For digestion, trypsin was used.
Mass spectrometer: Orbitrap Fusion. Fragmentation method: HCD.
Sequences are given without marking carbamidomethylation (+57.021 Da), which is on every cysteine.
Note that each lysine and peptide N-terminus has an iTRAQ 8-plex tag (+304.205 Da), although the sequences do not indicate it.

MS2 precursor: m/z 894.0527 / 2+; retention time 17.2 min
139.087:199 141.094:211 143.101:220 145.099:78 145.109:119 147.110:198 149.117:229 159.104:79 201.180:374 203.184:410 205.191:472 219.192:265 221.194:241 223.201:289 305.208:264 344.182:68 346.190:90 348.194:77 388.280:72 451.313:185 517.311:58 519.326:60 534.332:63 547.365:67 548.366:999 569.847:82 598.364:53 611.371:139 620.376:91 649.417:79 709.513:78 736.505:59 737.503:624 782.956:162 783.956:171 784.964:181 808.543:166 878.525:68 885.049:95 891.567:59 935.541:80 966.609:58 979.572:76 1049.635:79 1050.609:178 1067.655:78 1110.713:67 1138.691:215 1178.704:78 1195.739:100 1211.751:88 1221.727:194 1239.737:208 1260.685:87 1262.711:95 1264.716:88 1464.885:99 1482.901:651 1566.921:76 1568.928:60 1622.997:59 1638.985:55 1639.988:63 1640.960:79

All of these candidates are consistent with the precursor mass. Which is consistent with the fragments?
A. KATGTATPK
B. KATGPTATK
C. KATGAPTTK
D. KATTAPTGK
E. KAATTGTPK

Candidate A. b and y ions matched: 15 for A, 7 for B, 8 for C, 6 for D and 11 for E.

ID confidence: 0.99
Labelled peaks:
305.208	tag ion
451.313	y1
534.332	b5^2
548.366	y2
569.847	b6^2
611.371	b7-H2O^2
620.376	b7^2
649.417	y3
709.513	a1
737.503	b1
808.543	b2
878.525	y6
885.049	precursor-H2O^2
891.567	b3-H2O
966.609	b4
979.572	y7
1049.635	b5-H2O
1050.609	y8
1067.655	b5
1138.691	b6
1211.751	a7
1221.727	b7-H2O
1239.737	b7